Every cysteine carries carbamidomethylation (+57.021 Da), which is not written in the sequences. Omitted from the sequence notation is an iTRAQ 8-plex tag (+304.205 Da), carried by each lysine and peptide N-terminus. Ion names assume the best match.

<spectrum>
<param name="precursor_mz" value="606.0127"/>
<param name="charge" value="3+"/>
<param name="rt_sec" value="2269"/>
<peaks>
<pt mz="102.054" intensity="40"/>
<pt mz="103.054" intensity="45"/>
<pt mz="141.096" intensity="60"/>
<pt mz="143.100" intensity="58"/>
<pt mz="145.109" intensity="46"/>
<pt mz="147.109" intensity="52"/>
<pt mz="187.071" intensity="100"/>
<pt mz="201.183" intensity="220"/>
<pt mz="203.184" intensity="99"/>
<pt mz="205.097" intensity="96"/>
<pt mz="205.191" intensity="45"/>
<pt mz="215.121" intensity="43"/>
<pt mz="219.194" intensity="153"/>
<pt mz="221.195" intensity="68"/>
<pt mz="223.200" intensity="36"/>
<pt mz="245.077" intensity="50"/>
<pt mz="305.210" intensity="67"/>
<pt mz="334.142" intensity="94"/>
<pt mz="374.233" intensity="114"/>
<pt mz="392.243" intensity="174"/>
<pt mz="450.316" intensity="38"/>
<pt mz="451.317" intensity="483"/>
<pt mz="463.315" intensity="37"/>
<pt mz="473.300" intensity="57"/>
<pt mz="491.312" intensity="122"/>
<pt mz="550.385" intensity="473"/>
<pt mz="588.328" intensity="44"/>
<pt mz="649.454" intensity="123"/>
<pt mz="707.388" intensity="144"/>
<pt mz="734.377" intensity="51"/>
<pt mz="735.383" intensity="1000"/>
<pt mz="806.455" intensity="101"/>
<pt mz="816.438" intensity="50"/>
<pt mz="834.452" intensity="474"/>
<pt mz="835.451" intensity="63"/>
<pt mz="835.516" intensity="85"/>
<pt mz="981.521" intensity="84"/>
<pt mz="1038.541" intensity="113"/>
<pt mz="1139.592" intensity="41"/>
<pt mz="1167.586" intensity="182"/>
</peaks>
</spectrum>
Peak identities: 451.317 (y1 +K) | 550.385 (y2 +V) | 649.454 (y3 +V) | 835.516 (y5 +GE) | 392.243 (b1 +S) | 491.312 (b2 +V) | 735.383 (b4 +DE) | 834.452 (b5 +V) | 981.521 (b6 +F) | 1038.541 (b7 +G) | 1167.586 (b8 +E) | 473.300 (b2-H2O) | 588.328 (b3-H2O) | 816.438 (b5-H2O) | 463.315 (a2) | 707.388 (a4) | 806.455 (a5) | 1139.592 (a8) | 187.071 (internal GE) | 205.097 (internal FG) | 245.077 (internal DE) | 334.142 (internal FGE) | 102.054 (Imm-E) | 305.210 (cleaved tag) | 835.451 (b5 isotope)
Call: SVDEVFGEVVK
P(correct): 99%
Modified residues: only the fixed ones; Precursor error: -4.2 ppm; Matched intensity: 79%; Residues the ladder does not order: D3-E4

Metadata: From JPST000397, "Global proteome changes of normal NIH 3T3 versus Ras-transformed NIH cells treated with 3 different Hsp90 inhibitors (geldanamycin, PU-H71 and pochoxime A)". The sample under study is from Mus musculus. Conditions of this sample: material: cultured fibroblast cells; time: 24 h treatment; medium: DMEM with 10% fetal bovine serum; mixed in run: normal NIH-3T3 and Ras-transformed NIH-3T3 cells treated with vehicle (DMSO), geldanamycin, PU-H71 or pochoxime A. Enzymatic digestion was performed using trypsin. Tandem mass spectra were obtained on TripleTOF 5600.